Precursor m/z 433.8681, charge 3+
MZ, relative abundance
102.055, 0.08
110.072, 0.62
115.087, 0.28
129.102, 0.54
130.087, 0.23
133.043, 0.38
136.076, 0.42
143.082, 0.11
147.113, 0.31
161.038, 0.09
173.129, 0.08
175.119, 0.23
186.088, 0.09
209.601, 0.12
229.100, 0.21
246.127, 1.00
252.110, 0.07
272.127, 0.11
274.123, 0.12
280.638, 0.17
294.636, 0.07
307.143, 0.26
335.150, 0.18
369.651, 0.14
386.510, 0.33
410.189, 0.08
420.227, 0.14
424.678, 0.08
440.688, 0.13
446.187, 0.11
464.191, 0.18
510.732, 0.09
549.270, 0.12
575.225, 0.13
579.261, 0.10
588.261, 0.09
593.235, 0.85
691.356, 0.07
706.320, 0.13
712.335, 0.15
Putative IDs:
* AAHNGHYEIC[Carbamidomethyl]K: 0.99
Chemical formula: C55H82N18O17S
Precursor error: -0.1 ppm
Matched intensity: 53%
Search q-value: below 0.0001
Protein match: Protein 21.1 (QR46_1360, A0A132NX33)
Species: Giardia duodenalis
Neutral mass: 1298.582 Da
Residues whose order the peaks leave open: N4-H6
Peak identities:
147.113 → y(1)
307.143 → y(2)
420.227 → y(3)
549.270 → y(4)
712.335 → y(5)
510.732 → y(8)(2+)
579.261 → y(9)(2+)
386.510 → y(9)(3+)
410.189 → y(10)(3+)
143.082 → b(2)
588.261 → b(6)
294.636 → b(6)(2+)
440.688 → b(8)(2+)
129.102 → y(1)-H2O
130.087 → y(1)-NH3
115.087 → a(2)
446.187 → internal HNGH
102.055 → imm(E)
110.072 → imm(H)
133.043 → imm(C(cam))
136.076 → imm(Y)

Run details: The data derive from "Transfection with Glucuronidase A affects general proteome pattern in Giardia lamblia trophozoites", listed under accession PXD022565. The sample analysed here came from Giardia duodenalis assemblage B. enzyme=trypsin. Precursors were fragmented using HCD; instrument: Q Exactive HF.